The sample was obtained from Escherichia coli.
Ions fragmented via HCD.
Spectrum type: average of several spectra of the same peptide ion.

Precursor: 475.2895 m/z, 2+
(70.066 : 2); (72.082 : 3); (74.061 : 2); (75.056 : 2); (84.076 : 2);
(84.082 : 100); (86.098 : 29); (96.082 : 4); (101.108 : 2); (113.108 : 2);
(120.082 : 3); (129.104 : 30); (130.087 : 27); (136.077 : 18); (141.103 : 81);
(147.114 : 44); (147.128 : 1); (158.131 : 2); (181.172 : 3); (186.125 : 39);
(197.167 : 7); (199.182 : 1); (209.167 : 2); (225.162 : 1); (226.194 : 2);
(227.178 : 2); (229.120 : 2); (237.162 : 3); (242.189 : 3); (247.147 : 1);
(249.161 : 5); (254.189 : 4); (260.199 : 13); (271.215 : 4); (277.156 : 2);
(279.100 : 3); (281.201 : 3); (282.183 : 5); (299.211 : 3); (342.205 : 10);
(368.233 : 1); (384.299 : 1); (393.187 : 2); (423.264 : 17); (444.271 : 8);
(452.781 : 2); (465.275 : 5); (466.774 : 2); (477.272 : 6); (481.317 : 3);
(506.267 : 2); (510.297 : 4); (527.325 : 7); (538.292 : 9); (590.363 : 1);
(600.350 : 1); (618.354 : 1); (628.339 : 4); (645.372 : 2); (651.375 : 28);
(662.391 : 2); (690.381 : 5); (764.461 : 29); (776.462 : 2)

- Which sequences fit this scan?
  - GKIIDYIK, probability 99%

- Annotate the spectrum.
  y1 +K	147.114
y2 +I	260.199
y3 +Y	423.264
y4 +D	538.292
y5 +I	651.375
y6 +I	764.461
b2 +GK	186.125
b3 +I	299.211
b5 +ID	527.325
b6 +Y	690.381
y1-H2O	129.104
y1-NH3	130.087
y2-H2O	242.189
b3-H2O	281.201
b3-NH3	282.183
b5-NH3	510.297
a2	158.131
a3	271.215
a6	662.391
internal II-CO	199.182
internal II	227.178
internal ID	229.120
internal YI-CO	249.161
internal YI	277.156
internal DY	279.100
internal IID	342.205
imm. K-NH3	84.082
imm. L/I	86.098
imm. K	101.108
imm. Y	136.077

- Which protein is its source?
  D-alanyl-D-alanine carboxypeptidase DacA (dacA, P0AEB2), residues 388 to 395.